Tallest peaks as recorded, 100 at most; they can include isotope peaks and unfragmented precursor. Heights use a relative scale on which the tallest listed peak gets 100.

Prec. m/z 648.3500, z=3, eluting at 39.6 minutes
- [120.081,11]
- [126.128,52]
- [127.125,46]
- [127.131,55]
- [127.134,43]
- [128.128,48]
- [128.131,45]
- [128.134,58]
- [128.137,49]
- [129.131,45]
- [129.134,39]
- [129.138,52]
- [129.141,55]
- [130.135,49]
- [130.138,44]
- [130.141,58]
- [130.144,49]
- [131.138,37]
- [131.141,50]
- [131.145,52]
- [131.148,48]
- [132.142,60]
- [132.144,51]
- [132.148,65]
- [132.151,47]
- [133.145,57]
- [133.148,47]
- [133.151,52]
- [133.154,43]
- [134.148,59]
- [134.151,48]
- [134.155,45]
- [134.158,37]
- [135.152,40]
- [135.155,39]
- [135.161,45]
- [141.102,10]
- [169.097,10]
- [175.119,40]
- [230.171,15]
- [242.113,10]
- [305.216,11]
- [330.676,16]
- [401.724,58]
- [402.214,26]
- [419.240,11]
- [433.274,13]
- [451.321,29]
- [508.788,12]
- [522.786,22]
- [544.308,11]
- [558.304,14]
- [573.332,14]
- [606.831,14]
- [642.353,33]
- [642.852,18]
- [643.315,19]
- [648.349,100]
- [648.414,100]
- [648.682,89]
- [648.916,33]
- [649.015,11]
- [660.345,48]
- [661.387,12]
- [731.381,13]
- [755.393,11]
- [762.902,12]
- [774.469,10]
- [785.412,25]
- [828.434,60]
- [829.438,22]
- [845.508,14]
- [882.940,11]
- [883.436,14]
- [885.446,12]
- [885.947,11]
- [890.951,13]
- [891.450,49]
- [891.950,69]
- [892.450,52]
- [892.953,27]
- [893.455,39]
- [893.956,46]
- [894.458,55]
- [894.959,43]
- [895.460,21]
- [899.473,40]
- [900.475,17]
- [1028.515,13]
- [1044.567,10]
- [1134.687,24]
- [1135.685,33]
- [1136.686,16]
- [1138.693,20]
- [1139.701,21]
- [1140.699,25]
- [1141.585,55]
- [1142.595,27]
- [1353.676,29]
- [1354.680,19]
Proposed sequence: [TMTpro]-ERPDLEAPAPGSPFR (very strong, 99%)
Chemical formula: C80[13C]7H136N22[15N]2O26 | Calculated mass: 1942.0233 Da | Intensity explained: 73% | Bonds covered: 10 of 14 | From protein: Kinesin-like protein KIF13B (KIF13B, Q9NQT8) | Taxon: Homo sapiens | Measured neutral mass: 1942.028 Da
Matched peaks:
precursor 3+: 648.349
precursor 3+ 13C: 648.682
reporter ion: 132.148
y8: 828.434
reporter ion: 132.142
reporter ion: 134.148
reporter ion: 128.134
reporter ion: 130.141
b4 2+: 401.724
reporter ion: 133.145
reporter ion: 129.141
reporter ion: 127.131
reporter ion: 131.145
reporter ion: 129.138
reporter ion: 133.151
reporter ion: 126.128
reporter ion: 132.144
reporter ion: 131.141
reporter ion: 128.137
reporter ion: 130.144
reporter ion: 130.135
reporter ion: 128.128
reporter ion: 131.148
y6: 660.345
reporter ion: 134.151
reporter ion: 133.148
reporter ion: 132.151
reporter ion: 127.125
reporter ion: 134.155
reporter ion: 128.131
reporter ion: 129.131
reporter ion: 135.161
reporter ion: 130.138
reporter ion: 133.154
reporter ion: 127.134
y1: 175.119
reporter ion: 135.152
y9: 899.473
reporter ion: 135.155
reporter ion: 129.134
reporter ion: 134.158
reporter ion: 131.138
b9 2+: 642.353
y13: 1353.676
y3-NH3: 402.214
b4-NH3: 785.412
b6 2+: 522.786
y8 13C: 829.438
y6-NH3: 643.315
y13 13C: 1354.680
b9 2+ 13C: 642.852
y9 13C: 900.475
y6 2+: 330.676
b8 2+: 606.831
b2-NH3: 573.332
b7 2+: 558.304
y10: 1028.515
y7: 731.381
b12 2+: 762.902
imm(F): 120.081
cleaved tag: 305.216
y14 2+: 755.393
precursor 3+ 13C2: 649.015
y3: 419.240
internal AP-CO: 141.102
b6: 1044.567
internal AP: 169.097
internal PGS: 242.113

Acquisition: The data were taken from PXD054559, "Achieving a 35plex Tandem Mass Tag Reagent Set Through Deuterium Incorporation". The sample comes from Homo sapiens. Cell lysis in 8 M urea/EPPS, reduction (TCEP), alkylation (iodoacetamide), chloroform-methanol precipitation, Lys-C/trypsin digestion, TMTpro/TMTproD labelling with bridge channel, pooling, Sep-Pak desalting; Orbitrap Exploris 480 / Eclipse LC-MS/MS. Sample conditions: material: cells. Protease used: trypsin. How were the ions fragmented? By HCD.